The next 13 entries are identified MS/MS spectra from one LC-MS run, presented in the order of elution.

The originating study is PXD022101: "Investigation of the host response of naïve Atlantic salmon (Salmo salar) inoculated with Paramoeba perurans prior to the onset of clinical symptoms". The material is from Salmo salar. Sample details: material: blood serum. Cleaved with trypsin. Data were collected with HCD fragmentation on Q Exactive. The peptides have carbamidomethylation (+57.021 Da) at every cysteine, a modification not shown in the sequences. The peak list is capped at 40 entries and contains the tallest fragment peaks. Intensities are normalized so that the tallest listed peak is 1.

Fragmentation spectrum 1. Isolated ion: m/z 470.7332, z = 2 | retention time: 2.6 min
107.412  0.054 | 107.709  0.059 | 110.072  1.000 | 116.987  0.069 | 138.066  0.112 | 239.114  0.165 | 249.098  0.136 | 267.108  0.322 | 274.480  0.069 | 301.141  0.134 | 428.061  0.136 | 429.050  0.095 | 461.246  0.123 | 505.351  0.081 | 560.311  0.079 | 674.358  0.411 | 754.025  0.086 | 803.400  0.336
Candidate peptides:
#1 HENVATGGR [0.99]
Molecular formula: C37H61N15O14; Cleavages seen: 4 of 8; Taxon: Salmo salar; Observed mass: 939.452 Da; Order not fixed by the main ion series: A5-R9
Interpreted peaks:
107.412  0.054 = none | 107.709  0.059 = none | 110.072  1.000 = immonium H | 116.987  0.069 = none | 138.066  0.112 = none | 239.114  0.165 = a2 | 249.098  0.136 = b2-H2O | 267.108  0.322 = b2 | 274.480  0.069 = none | 301.141  0.134 = none | 428.061  0.136 = none | 429.050  0.095 = none | 461.246  0.123 = y5 | 505.351  0.081 = none | 560.311  0.079 = y6 | 674.358  0.411 = y7 | 754.025  0.086 = none | 803.400  0.336 = y8

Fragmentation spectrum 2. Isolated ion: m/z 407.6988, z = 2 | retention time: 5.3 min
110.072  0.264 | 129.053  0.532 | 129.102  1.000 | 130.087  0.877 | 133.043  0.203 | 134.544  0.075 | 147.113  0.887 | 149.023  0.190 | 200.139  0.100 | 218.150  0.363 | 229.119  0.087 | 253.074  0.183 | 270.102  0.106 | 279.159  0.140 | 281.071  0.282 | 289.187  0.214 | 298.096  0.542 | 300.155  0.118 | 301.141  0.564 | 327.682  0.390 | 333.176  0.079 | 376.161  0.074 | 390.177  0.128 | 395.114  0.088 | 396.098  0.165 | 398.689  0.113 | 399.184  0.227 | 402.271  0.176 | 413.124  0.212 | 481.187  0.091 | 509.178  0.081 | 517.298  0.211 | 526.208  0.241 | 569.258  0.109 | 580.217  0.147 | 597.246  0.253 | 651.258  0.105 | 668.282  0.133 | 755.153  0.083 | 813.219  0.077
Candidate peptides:
#1 CHDLAAK [0.99]
Molecular formula: C33H55N11O11S; Cleavages seen: 6 of 6; Observed mass: 813.383 Da; Order not fixed by the main ion series: none
Interpreted peaks:
110.072  0.264 = immonium H | 129.053  0.532 = none | 129.102  1.000 = y1-H2O | 130.087  0.877 = y1-NH3 | 133.043  0.203 = a1 | 134.544  0.075 = none | 147.113  0.887 = y1 | 149.023  0.190 = none | 200.139  0.100 = y2-H2O | 218.150  0.363 = y2 | 229.119  0.087 = internal-DL | 253.074  0.183 = none | 270.102  0.106 = a2 | 279.159  0.140 = none | 281.071  0.282 = none | 289.187  0.214 = y3 | 298.096  0.542 = b2 | 300.155  0.118 = internal-DLA | 301.141  0.564 = none | 327.682  0.390 = y6^2 | 333.176  0.079 = none | 376.161  0.074 = none | 390.177  0.128 = none | 395.114  0.088 = b3-H2O | 396.098  0.165 = none | 398.689  0.113 = parent-H2O^2 | 399.184  0.227 = parent-NH3^2 | 402.271  0.176 = y4 | 413.124  0.212 = b3 | 481.187  0.091 = none | 509.178  0.081 = none | 517.298  0.211 = y5 | 526.208  0.241 = b4 | 569.258  0.109 = none | 580.217  0.147 = none | 597.246  0.253 = b5 | 651.258  0.105 = none | 668.282  0.133 = b6 | 755.153  0.083 = none | 813.219  0.077 = none

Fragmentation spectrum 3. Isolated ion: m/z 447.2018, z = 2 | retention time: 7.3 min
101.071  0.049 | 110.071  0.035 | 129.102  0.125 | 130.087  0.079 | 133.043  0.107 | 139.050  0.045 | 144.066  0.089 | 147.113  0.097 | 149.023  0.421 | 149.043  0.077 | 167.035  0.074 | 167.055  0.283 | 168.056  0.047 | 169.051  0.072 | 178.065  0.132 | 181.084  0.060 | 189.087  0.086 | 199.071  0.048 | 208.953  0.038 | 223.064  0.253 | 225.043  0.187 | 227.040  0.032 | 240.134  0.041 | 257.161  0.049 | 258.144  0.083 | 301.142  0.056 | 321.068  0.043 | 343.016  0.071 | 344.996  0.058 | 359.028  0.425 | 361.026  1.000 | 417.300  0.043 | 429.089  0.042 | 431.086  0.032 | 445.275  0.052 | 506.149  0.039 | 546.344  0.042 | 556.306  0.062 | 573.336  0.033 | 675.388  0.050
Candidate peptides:
#1 CCQGIQK [0.90]
Molecular formula: C34H60N12O12S2; Cleavages seen: 4 of 6; Taxon: Salmo salar; Observed mass: 892.389 Da; Order not fixed by the main ion series: I5-Q6
Interpreted peaks:
101.071  0.049 = immonium Q | 110.071  0.035 = none | 129.102  0.125 = y1-H2O | 130.087  0.079 = y1-NH3 | 133.043  0.107 = a1 | 139.050  0.045 = none | 144.066  0.089 = none | 147.113  0.097 = y1 | 149.023  0.421 = none | 149.043  0.077 = none | 167.035  0.074 = none | 167.055  0.283 = none | 168.056  0.047 = none | 169.051  0.072 = none | 178.065  0.132 = none | 181.084  0.060 = none | 189.087  0.086 = none | 199.071  0.048 = none | 208.953  0.038 = none | 223.064  0.253 = none | 225.043  0.187 = none | 227.040  0.032 = none | 240.134  0.041 = none | 257.161  0.049 = y2-H2O | 258.144  0.083 = y2-NH3 | 301.142  0.056 = none | 321.068  0.043 = b2 | 343.016  0.071 = none | 344.996  0.058 = none | 359.028  0.425 = none | 361.026  1.000 = none | 417.300  0.043 = none | 429.089  0.042 = none | 431.086  0.032 = none | 445.275  0.052 = y4 | 506.149  0.039 = b4 | 546.344  0.042 = none | 556.306  0.062 = y5-NH3 | 573.336  0.033 = y5 | 675.388  0.050 = none

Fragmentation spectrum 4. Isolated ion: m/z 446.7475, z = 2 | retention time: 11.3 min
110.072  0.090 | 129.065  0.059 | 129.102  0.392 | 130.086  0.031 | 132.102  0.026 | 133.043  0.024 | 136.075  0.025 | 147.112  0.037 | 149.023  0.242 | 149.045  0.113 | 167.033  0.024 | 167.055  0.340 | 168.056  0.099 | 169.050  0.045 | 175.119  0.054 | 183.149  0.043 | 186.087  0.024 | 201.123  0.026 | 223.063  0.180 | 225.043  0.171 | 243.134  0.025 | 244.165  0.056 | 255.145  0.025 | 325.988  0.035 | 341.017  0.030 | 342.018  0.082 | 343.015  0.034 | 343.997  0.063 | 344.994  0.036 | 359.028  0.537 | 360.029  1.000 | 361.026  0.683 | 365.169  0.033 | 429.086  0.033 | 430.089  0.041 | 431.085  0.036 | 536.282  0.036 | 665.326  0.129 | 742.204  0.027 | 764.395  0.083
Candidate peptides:
#1 KVEYTPR [0.90]
Molecular formula: C40H65N11O12; Cleavages seen: 4 of 6; Taxon: Salmo salar; Observed mass: 891.480 Da; Order not fixed by the main ion series: Y4-P6
Interpreted peaks:
110.072  0.090 = none | 129.065  0.059 = none | 129.102  0.392 = none | 130.086  0.031 = none | 132.102  0.026 = none | 133.043  0.024 = none | 136.075  0.025 = immonium Y | 147.112  0.037 = none | 149.023  0.242 = none | 149.045  0.113 = none | 167.033  0.024 = none | 167.055  0.340 = none | 168.056  0.099 = none | 169.050  0.045 = none | 175.119  0.054 = y1 | 183.149  0.043 = none | 186.087  0.024 = none | 201.123  0.026 = none | 223.063  0.180 = none | 225.043  0.171 = none | 243.134  0.025 = none | 244.165  0.056 = none | 255.145  0.025 = y2-NH3 | 325.988  0.035 = none | 341.017  0.030 = none | 342.018  0.082 = none | 343.015  0.034 = none | 343.997  0.063 = none | 344.994  0.036 = none | 359.028  0.537 = none | 360.029  1.000 = none | 361.026  0.683 = none | 365.169  0.033 = none | 429.086  0.033 = none | 430.089  0.041 = none | 431.085  0.036 = none | 536.282  0.036 = y4 | 665.326  0.129 = y5 | 742.204  0.027 = none | 764.395  0.083 = y6

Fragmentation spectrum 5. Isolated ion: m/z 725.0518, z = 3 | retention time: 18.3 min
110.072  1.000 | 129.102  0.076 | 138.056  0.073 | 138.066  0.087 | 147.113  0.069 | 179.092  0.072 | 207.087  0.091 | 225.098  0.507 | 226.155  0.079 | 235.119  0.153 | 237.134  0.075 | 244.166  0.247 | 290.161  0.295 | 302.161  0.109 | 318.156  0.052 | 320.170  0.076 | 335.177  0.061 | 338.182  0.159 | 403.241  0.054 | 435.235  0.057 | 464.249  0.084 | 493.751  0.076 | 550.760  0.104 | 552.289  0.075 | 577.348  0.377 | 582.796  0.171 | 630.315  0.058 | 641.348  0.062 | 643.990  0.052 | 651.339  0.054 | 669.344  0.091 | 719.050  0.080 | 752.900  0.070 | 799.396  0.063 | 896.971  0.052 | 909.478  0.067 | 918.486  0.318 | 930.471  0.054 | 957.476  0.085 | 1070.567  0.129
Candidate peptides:
#1 HSLPPHPTHVLGEGHPPHVK [0.90]
Molecular formula: C99H149N31O25; Cleavages seen: 7 of 19; Taxon: Salmo salar; Observed mass: 2172.134 Da; Order not fixed by the main ion series: H1-S2, P5-H6, P7-V10, L11-H15, P16-V19
Interpreted peaks:
110.072  1.000 = immonium H | 129.102  0.076 = y1-H2O | 138.056  0.073 = none | 138.066  0.087 = none | 147.113  0.069 = y1 | 179.092  0.072 = none | 207.087  0.091 = b2-H2O | 225.098  0.507 = b2 | 226.155  0.079 = none | 235.119  0.153 = internal-PH | 237.134  0.075 = internal-HV | 244.166  0.247 = none | 290.161  0.295 = none | 302.161  0.109 = none | 318.156  0.052 = none | 320.170  0.076 = b3-H2O | 335.177  0.061 = b6^2 | 338.182  0.159 = b3 | 403.241  0.054 = none | 435.235  0.057 = b4 | 464.249  0.084 = none | 493.751  0.076 = b9-H2O^2 | 550.760  0.104 = none | 552.289  0.075 = b10^2 | 577.348  0.377 = y5 | 582.796  0.171 = none | 630.315  0.058 = none | 641.348  0.062 = a6 | 643.990  0.052 = none | 651.339  0.054 = b6-H2O | 669.344  0.091 = b6 | 719.050  0.080 = parent-H2O^3 | 752.900  0.070 = y14^2 | 799.396  0.063 = none | 896.971  0.052 = none | 909.478  0.067 = y17-H2O^2 | 918.486  0.318 = y17^2 | 930.471  0.054 = none | 957.476  0.085 = none | 1070.567  0.129 = y10

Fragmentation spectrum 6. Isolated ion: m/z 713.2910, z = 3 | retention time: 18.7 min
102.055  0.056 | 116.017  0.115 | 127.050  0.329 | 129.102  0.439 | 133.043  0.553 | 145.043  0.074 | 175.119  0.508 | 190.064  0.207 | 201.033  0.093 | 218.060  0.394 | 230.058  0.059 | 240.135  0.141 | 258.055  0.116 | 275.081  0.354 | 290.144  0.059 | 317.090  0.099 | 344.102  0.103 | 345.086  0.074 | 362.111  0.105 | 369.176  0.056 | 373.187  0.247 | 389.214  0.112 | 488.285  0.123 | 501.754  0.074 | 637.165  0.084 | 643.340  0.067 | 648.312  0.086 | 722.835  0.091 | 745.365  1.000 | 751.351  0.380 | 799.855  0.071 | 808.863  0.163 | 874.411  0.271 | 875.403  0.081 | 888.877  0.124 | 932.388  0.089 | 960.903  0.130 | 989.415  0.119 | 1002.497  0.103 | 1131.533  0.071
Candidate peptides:
#1 CGGSCDGPSEEKEPCVVDR [0.99]
Molecular formula: C82H132N26O35S3; Cleavages seen: 16 of 18; Taxon: Salmo salar; Observed mass: 2136.851 Da; Order not fixed by the main ion series: P8-E10
Interpreted peaks:
102.055  0.056 = immonium E | 116.017  0.115 = none | 127.050  0.329 = none | 129.102  0.439 = none | 133.043  0.553 = a1 | 145.043  0.074 = none | 175.119  0.508 = y1 | 190.064  0.207 = a2 | 201.033  0.093 = none | 218.060  0.394 = b2 | 230.058  0.059 = none | 240.135  0.141 = none | 258.055  0.116 = none | 275.081  0.354 = b3 | 290.144  0.059 = y2 | 317.090  0.099 = none | 344.102  0.103 = b4-H2O | 345.086  0.074 = none | 362.111  0.105 = b4 | 369.176  0.056 = none | 373.187  0.247 = y6^2 | 389.214  0.112 = y3 | 488.285  0.123 = y4 | 501.754  0.074 = y8^2 | 637.165  0.084 = b6 | 643.340  0.067 = none | 648.312  0.086 = y5 | 722.835  0.091 = y12^2 | 745.365  1.000 = y6 | 751.351  0.380 = y13^2 | 799.855  0.071 = y14-H2O^2 | 808.863  0.163 = y14^2 | 874.411  0.271 = y7 | 875.403  0.081 = none | 888.877  0.124 = y15^2 | 932.388  0.089 = y16^2 | 960.903  0.130 = y17^2 | 989.415  0.119 = y18^2 | 1002.497  0.103 = y8 | 1131.533  0.071 = y9

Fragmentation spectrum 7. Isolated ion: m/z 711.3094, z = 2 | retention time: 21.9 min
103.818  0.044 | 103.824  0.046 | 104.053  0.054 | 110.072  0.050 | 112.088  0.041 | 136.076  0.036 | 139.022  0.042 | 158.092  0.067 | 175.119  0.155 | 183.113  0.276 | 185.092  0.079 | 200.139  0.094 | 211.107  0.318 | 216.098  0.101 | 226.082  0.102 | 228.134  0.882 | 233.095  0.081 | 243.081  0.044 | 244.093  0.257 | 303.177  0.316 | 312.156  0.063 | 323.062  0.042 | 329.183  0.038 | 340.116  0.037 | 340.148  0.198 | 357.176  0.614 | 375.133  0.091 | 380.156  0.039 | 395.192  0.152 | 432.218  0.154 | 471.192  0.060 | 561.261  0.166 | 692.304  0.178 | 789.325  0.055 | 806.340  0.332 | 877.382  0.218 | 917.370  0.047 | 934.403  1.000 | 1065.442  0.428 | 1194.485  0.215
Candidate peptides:
#1 LNEMGANMEEQR [0.99]
Molecular formula: C55H92N18O22S2; Cleavages seen: 10 of 11; Taxon: Salmo salar; Observed mass: 1420.604 Da; Order not fixed by the main ion series: L1-N2
Interpreted peaks:
103.818  0.044 = none | 103.824  0.046 = none | 104.053  0.054 = immonium M | 110.072  0.050 = none | 112.088  0.041 = immonium R-NH3 | 136.076  0.036 = none | 139.022  0.042 = none | 158.092  0.067 = y1-NH3 | 175.119  0.155 = y1 | 183.113  0.276 = none | 185.092  0.079 = none | 200.139  0.094 = a2 | 211.107  0.318 = b2-NH3 | 216.098  0.101 = internal-NE-CO | 226.082  0.102 = internal-NE-H2O | 228.134  0.882 = b2 | 233.095  0.081 = none | 243.081  0.044 = none | 244.093  0.257 = internal-NE | 303.177  0.316 = y2 | 312.156  0.063 = none | 323.062  0.042 = none | 329.183  0.038 = a3 | 340.116  0.037 = none | 340.148  0.198 = b3-NH3 | 357.176  0.614 = b3 | 375.133  0.091 = internal-NEM | 380.156  0.039 = none | 395.192  0.152 = none | 432.218  0.154 = y3 | 471.192  0.060 = b4-NH3 | 561.261  0.166 = y4 | 692.304  0.178 = y5 | 789.325  0.055 = y6-NH3 | 806.340  0.332 = y6 | 877.382  0.218 = y7 | 917.370  0.047 = y8-NH3 | 934.403  1.000 = y8 | 1065.442  0.428 = y9 | 1194.485  0.215 = y10

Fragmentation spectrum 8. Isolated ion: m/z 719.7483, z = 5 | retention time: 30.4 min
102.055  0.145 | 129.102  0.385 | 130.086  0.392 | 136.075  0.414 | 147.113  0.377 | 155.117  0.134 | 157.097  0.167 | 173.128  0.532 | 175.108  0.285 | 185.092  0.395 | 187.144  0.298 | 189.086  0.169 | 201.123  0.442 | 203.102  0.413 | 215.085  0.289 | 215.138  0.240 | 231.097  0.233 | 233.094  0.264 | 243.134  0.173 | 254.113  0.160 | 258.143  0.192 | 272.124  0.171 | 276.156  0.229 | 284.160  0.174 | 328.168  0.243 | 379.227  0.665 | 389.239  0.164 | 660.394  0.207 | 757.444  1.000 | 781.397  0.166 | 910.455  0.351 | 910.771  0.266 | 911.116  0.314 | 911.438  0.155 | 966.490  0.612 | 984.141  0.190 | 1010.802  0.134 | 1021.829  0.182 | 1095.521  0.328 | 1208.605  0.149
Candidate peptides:
#1 ISTTENGYTCQHWNAQKPHNHGYIPSALLEK [0.90]
Molecular formula: C158H236N46O49S; Cleavages seen: 8 of 30; Taxon: Salmo salar; Observed mass: 3593.705 Da; Order not fixed by the main ion series: I1-S2, T3-E5, N6-Y8, T9-I24, S26-L28
Interpreted peaks:
102.055  0.145 = immonium E | 129.102  0.385 = y1-H2O | 130.086  0.392 = y1-NH3 | 136.075  0.414 = immonium Y | 147.113  0.377 = y1 | 155.117  0.134 = none | 157.097  0.167 = internal-PS-CO | 173.128  0.532 = a2 | 175.108  0.285 = internal-TT-CO | 185.092  0.395 = internal-PS | 187.144  0.298 = none | 189.086  0.169 = internal-ST | 201.123  0.442 = b2 | 203.102  0.413 = internal-TT | 215.085  0.289 = none | 215.138  0.240 = internal-LE-CO | 231.097  0.233 = internal-TE | 233.094  0.264 = none | 243.134  0.173 = internal-LE | 254.113  0.160 = none | 258.143  0.192 = y2-H2O | 272.124  0.171 = none | 276.156  0.229 = y2 | 284.160  0.174 = b3-H2O | 328.168  0.243 = none | 379.227  0.665 = y7^2 | 389.239  0.164 = y3 | 660.394  0.207 = y6 | 757.444  1.000 = y7 | 781.397  0.166 = none | 910.455  0.351 = y23^3 | 910.771  0.266 = none | 911.116  0.314 = none | 911.438  0.155 = none | 966.490  0.612 = none | 984.141  0.190 = none | 1010.802  0.134 = none | 1021.829  0.182 = y26^3 | 1095.521  0.328 = none | 1208.605  0.149 = none

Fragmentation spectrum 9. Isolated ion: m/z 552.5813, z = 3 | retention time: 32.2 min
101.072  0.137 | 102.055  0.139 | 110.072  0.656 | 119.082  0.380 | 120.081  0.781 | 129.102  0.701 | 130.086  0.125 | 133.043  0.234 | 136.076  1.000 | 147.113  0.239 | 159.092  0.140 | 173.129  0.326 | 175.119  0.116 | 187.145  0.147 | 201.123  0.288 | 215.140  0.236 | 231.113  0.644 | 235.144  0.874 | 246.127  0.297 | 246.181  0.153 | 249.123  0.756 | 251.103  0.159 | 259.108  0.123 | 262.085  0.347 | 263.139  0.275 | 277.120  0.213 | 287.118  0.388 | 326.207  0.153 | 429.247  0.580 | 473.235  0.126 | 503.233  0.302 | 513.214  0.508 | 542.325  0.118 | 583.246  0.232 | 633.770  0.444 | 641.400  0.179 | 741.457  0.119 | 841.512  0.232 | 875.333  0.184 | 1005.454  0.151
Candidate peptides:
#1 EFITCLQNHPEHM [0.99]
Molecular formula: C71H106N20O22S2; Cleavages seen: 6 of 12; Observed mass: 1654.722 Da; Order not fixed by the main ion series: E1-F2, L6-H9, P10-E11, H12-M13
Interpreted peaks:
101.072  0.137 = immonium Q | 102.055  0.139 = a1 | 110.072  0.656 = immonium H | 119.082  0.380 = none | 120.081  0.781 = immonium F | 129.102  0.701 = none | 130.086  0.125 = none | 133.043  0.234 = immonium C(cam) | 136.076  1.000 = none | 147.113  0.239 = none | 159.092  0.140 = none | 173.129  0.326 = none | 175.119  0.116 = none | 187.145  0.147 = none | 201.123  0.288 = none | 215.140  0.236 = none | 231.113  0.644 = none | 235.144  0.874 = none | 246.127  0.297 = none | 246.181  0.153 = none | 249.123  0.756 = a2 | 251.103  0.159 = none | 259.108  0.123 = b2-H2O | 262.085  0.347 = none | 263.139  0.275 = none | 277.120  0.213 = b2 | 287.118  0.388 = y2 | 326.207  0.153 = none | 429.247  0.580 = none | 473.235  0.126 = b4-H2O | 503.233  0.302 = y8^2 | 513.214  0.508 = y4 | 542.325  0.118 = none | 583.246  0.232 = y9^2 | 633.770  0.444 = y10^2 | 641.400  0.179 = none | 741.457  0.119 = none | 841.512  0.232 = none | 875.333  0.184 = y7-NH3 | 1005.454  0.151 = y8

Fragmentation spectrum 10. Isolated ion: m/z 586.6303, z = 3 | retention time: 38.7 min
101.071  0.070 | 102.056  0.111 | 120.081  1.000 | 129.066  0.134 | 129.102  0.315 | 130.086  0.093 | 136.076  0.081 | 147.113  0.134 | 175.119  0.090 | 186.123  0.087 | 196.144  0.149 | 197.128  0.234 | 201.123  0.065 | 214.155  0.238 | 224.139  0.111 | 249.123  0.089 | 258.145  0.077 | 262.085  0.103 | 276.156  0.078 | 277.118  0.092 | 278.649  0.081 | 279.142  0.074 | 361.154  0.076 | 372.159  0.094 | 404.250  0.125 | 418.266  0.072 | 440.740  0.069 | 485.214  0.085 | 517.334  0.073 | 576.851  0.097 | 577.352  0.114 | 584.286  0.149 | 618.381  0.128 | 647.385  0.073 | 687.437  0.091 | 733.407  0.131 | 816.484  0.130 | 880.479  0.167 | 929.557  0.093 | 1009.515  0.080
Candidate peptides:
#1 QIM[Oxidation]NVFEFDTIKEK [0.99]
Molecular formula: C79H124N18O25S; Cleavages seen: 8 of 13; Observed mass: 1756.869 Da; Order not fixed by the main ion series: Q1-F6
Interpreted peaks:
101.071  0.070 = a1 | 102.056  0.111 = immonium E | 120.081  1.000 = immonium F | 129.066  0.134 = none | 129.102  0.315 = y1-H2O | 130.086  0.093 = y1-NH3 | 136.076  0.081 = none | 147.113  0.134 = y1 | 175.119  0.090 = none | 186.123  0.087 = none | 196.144  0.149 = none | 197.128  0.234 = none | 201.123  0.065 = none | 214.155  0.238 = a2 | 224.139  0.111 = b2-H2O | 249.123  0.089 = internal-FE-CO | 258.145  0.077 = y2-H2O | 262.085  0.103 = internal-M[Oxidation]N | 276.156  0.078 = y2 | 277.118  0.092 = internal-FE | 278.649  0.081 = none | 279.142  0.074 = none | 361.154  0.076 = internal-M[Oxidation]NV | 372.159  0.094 = b3-NH3 | 404.250  0.125 = y3 | 418.266  0.072 = none | 440.740  0.069 = y7^2 | 485.214  0.085 = b4-H2O | 517.334  0.073 = y4 | 576.851  0.097 = none | 577.352  0.114 = none | 584.286  0.149 = b5-H2O | 618.381  0.128 = y5 | 647.385  0.073 = none | 687.437  0.091 = none | 733.407  0.131 = y6 | 816.484  0.130 = none | 880.479  0.167 = y7 | 929.557  0.093 = none | 1009.515  0.080 = y8

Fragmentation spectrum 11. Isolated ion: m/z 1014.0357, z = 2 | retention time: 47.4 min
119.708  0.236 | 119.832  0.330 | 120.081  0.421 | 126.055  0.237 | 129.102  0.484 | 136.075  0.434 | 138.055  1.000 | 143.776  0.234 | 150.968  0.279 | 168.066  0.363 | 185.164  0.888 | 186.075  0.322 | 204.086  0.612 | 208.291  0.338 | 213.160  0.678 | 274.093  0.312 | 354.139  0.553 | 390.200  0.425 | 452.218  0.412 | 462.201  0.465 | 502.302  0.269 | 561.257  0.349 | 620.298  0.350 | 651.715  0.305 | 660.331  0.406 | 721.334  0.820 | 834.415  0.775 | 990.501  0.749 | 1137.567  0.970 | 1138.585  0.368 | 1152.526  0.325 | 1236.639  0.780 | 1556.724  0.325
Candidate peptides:
#1 IVTGTGYVVFGVITTENEK [0.90]
Molecular formula: C92H147N21O30; Cleavages seen: 8 of 18; Taxon: Salmo salar; Observed mass: 2026.057 Da; Order not fixed by the main ion series: I1-V2, T3-V8, G11-V12, T15-E16, N17-K19
Interpreted peaks:
119.708  0.236 = none | 119.832  0.330 = none | 120.081  0.421 = immonium F | 126.055  0.237 = none | 129.102  0.484 = y1-H2O | 136.075  0.434 = immonium Y | 138.055  1.000 = none | 143.776  0.234 = none | 150.968  0.279 = none | 168.066  0.363 = none | 185.164  0.888 = a2 | 186.075  0.322 = none | 204.086  0.612 = none | 208.291  0.338 = none | 213.160  0.678 = b2 | 274.093  0.312 = none | 354.139  0.553 = none | 390.200  0.425 = y3 | 452.218  0.412 = none | 462.201  0.465 = none | 502.302  0.269 = none | 561.257  0.349 = none | 620.298  0.350 = y5 | 651.715  0.305 = none | 660.331  0.406 = none | 721.334  0.820 = y6 | 834.415  0.775 = y7 | 990.501  0.749 = y9 | 1137.567  0.970 = y10 | 1138.585  0.368 = none | 1152.526  0.325 = none | 1236.639  0.780 = y11 | 1556.724  0.325 = none

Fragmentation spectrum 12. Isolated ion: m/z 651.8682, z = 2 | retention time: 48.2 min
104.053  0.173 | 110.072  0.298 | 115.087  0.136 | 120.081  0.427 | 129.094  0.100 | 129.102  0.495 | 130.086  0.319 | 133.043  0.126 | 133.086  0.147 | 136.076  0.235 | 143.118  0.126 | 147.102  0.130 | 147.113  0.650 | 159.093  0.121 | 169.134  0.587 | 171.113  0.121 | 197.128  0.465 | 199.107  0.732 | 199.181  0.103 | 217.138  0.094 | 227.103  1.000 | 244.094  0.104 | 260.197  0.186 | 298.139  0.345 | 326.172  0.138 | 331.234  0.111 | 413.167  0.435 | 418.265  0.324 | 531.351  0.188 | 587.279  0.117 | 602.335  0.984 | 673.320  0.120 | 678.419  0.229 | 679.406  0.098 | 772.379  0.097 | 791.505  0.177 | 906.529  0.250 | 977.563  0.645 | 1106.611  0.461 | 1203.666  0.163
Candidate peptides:
#1 VPEADLFISALK [0.99]
Molecular formula: C61H99N13O18; Cleavages seen: 11 of 11; Observed mass: 1301.722 Da; Order not fixed by the main ion series: none
Interpreted peaks:
104.053  0.173 = none | 110.072  0.298 = none | 115.087  0.136 = none | 120.081  0.427 = immonium F | 129.094  0.100 = none | 129.102  0.495 = y1-H2O | 130.086  0.319 = y1-NH3 | 133.043  0.126 = none | 133.086  0.147 = none | 136.076  0.235 = none | 143.118  0.126 = none | 147.102  0.130 = none | 147.113  0.650 = y1 | 159.093  0.121 = none | 169.134  0.587 = a2 | 171.113  0.121 = none | 197.128  0.465 = b2 | 199.107  0.732 = internal-PE-CO | 199.181  0.103 = none | 217.138  0.094 = none | 227.103  1.000 = internal-PE | 244.094  0.104 = none | 260.197  0.186 = y2 | 298.139  0.345 = internal-PEA | 326.172  0.138 = b3 | 331.234  0.111 = y3 | 413.167  0.435 = internal-PEAD | 418.265  0.324 = y4 | 531.351  0.188 = y5 | 587.279  0.117 = none | 602.335  0.984 = y11^2 | 673.320  0.120 = internal-PEADLF | 678.419  0.229 = y6 | 679.406  0.098 = none | 772.379  0.097 = none | 791.505  0.177 = y7 | 906.529  0.250 = y8 | 977.563  0.645 = y9 | 1106.611  0.461 = y10 | 1203.666  0.163 = y11

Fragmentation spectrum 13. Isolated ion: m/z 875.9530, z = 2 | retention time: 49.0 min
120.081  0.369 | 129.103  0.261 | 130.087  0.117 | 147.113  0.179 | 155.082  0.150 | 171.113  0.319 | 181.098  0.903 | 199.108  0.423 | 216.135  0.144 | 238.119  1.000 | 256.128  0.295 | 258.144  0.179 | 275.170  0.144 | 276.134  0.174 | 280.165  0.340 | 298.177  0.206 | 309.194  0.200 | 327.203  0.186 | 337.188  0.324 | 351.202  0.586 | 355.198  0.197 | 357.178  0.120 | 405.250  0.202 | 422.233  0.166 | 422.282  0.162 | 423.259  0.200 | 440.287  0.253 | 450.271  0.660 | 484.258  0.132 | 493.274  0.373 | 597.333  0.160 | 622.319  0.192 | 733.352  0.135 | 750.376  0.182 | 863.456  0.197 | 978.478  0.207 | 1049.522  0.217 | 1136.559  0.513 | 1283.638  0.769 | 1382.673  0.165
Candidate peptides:
#1 LGPTVFSADIQEAFQK [0.99]
Molecular formula: C80H123N19O25; Cleavages seen: 13 of 15; Taxon: Salmo salar; Observed mass: 1749.891 Da; Order not fixed by the main ion series: L1-G2, P3-T4
Interpreted peaks:
120.081  0.369 = immonium F | 129.103  0.261 = y1-H2O | 130.087  0.117 = y1-NH3 | 147.113  0.179 = y1 | 155.082  0.150 = internal-GP | 171.113  0.319 = b2 | 181.098  0.903 = internal-PT-H2O | 199.108  0.423 = internal-PT | 216.135  0.144 = none | 238.119  1.000 = internal-GPT-H2O | 256.128  0.295 = internal-GPT | 258.144  0.179 = y2-NH3 | 275.170  0.144 = y2 | 276.134  0.174 = internal-FQ | 280.165  0.340 = internal-PTV-H2O | 298.177  0.206 = internal-PTV | 309.194  0.200 = none | 327.203  0.186 = none | 337.188  0.324 = none | 351.202  0.586 = b4-H2O | 355.198  0.197 = internal-GPTV | 357.178  0.120 = internal-DIQ | 405.250  0.202 = none | 422.233  0.166 = y3 | 422.282  0.162 = none | 423.259  0.200 = none | 440.287  0.253 = none | 450.271  0.660 = b5-H2O | 484.258  0.132 = none | 493.274  0.373 = y4 | 597.333  0.160 = b6-H2O | 622.319  0.192 = y5 | 733.352  0.135 = y6-NH3 | 750.376  0.182 = y6 | 863.456  0.197 = y7 | 978.478  0.207 = y8 | 1049.522  0.217 = y9 | 1136.559  0.513 = y10 | 1283.638  0.769 = y11 | 1382.673  0.165 = y12